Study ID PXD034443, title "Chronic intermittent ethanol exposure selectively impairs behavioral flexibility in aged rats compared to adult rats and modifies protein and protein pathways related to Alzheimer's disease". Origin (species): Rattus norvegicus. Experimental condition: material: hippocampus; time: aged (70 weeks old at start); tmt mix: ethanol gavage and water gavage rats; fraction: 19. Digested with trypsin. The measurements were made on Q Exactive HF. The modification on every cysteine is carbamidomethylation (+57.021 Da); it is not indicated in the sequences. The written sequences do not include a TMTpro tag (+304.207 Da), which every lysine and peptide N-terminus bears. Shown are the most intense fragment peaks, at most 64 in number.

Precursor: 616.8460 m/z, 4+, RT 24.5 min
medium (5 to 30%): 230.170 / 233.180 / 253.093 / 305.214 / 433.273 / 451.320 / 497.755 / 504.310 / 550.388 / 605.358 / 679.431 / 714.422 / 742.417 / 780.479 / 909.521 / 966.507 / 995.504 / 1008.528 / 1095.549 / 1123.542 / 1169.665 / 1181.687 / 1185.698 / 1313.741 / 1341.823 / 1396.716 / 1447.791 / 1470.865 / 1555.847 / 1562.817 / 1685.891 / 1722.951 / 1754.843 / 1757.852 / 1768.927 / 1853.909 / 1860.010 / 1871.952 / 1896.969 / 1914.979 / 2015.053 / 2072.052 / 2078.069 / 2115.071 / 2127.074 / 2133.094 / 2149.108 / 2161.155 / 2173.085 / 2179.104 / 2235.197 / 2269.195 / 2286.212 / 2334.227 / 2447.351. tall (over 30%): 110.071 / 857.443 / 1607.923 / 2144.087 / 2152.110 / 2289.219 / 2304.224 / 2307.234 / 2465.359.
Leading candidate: QATHDHEKETEVK (99%)
Modifications: only the fixed ones
Formula: C88[13C]21H177N23[15N]6O34
Precursor mass error: +0.4 ppm
Organism: Rattus norvegicus
Neutral mass: 2463.355 Da
Ions assigned:
- 110.07: H immonium
- 305.21: cleaved tag
- 433.27: b1
- 451.32: y1
- 497.76: b6²⁺
- 504.31: b2
- 550.39: y2
- 605.36: b3
- 679.43: y3
- 714.42: a4
- 742.42: b4
- 780.48: y4
- 857.44: b5
- 909.52: y5
- 1095.55: a7
- 1123.54: b7
- 1341.82: y6
- 1470.87: y7
- 1555.85: b8
- 1607.92: y8
- 1722.95: y9
- 1860.01: y10
- 1896.97: b11-H2O
- 1914.98: b11
- 2015.05: y12-NH3